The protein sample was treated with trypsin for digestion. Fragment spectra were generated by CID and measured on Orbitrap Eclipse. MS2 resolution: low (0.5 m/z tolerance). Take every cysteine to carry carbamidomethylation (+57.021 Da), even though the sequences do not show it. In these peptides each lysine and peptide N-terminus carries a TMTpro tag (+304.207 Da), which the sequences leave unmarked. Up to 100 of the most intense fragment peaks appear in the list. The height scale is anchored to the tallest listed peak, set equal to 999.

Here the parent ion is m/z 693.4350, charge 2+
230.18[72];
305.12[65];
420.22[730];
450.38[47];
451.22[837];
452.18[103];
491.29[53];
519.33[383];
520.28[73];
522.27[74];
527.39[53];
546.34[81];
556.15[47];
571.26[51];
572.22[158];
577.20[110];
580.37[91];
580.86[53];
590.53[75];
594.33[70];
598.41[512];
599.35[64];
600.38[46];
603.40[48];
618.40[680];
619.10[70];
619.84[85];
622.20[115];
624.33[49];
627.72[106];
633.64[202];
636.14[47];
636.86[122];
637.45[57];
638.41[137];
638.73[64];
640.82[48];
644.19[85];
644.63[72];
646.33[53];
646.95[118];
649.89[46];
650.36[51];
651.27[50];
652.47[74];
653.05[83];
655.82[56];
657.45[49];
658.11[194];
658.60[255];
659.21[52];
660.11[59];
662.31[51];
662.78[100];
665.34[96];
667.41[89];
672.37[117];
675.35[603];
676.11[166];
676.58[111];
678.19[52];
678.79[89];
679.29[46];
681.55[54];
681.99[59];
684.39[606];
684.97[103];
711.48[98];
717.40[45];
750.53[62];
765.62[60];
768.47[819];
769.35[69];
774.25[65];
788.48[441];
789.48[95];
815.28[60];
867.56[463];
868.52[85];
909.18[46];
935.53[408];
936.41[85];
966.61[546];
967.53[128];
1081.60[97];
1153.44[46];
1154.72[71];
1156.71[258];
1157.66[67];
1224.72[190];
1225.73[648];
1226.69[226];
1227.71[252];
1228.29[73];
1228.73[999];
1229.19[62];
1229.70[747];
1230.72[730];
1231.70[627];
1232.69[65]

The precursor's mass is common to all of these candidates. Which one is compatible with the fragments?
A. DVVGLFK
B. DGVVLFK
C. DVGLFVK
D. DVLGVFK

Result: A, DVVGLFK.

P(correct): 99%
Ion assignments:
| m/z | ion |
|---|---|
| 451.22 | y1 +K |
| 598.41 | y2 +F |
| 711.48 | y3 +L |
| 768.47 | y4 +G |
| 867.56 | y5 +V |
| 966.61 | y6 +V |
| 420.22 | b1 +D |
| 519.33 | b2 +V |
| 618.40 | b3 +V |
| 675.35 | b4 +G |
| 788.48 | b5 +L |
| 935.53 | b6 +F |
| 580.37 | y2-H2O |
| 657.45 | b4-H2O |
| 491.29 | a2 |
| 684.39 | parent-H2O 2+ |
| 452.18 | y1 isotope |
| 520.28 | b2 isotope |
| 599.35 | y2 isotope |
| 769.35 | y4 isotope |
| 789.48 | b5 isotope |
| 868.52 | y5 isotope |
| 936.41 | b6 isotope |
| 967.53 | y6 isotope |